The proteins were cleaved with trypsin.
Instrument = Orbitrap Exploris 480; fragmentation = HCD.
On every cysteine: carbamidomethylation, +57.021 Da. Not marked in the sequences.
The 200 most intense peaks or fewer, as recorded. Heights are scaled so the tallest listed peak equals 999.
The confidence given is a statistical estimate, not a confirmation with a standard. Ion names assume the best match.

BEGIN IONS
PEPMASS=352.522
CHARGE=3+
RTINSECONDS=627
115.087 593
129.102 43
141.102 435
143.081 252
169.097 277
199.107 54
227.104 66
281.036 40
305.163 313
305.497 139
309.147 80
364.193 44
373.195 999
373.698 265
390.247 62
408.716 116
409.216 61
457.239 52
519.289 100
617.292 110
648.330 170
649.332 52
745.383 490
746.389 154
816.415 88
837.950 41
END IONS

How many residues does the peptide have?
Its length is 10 residues.

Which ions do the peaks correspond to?
ion	m/z
a2	115.09
y1-H2O	129.10
int(AP-CO)	141.10
b2	143.08
int(AP)	169.10
int(PE-CO)	199.11
int(PE)	227.10
y8+++	305.16
y8+++ iso1	305.50
y6-H2O++	364.19
y6++	373.20
y6++ iso1	373.70
y3	390.25
y7++	408.72
y7++ iso1	409.22
y8++	457.24
y4	519.29
y5	648.33
y5 iso1	649.33
y6	745.38
y6 iso1	746.39
y7	816.42

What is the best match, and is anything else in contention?
AAPAPEESRK
Match confidence: high, 99%
Competing matches: -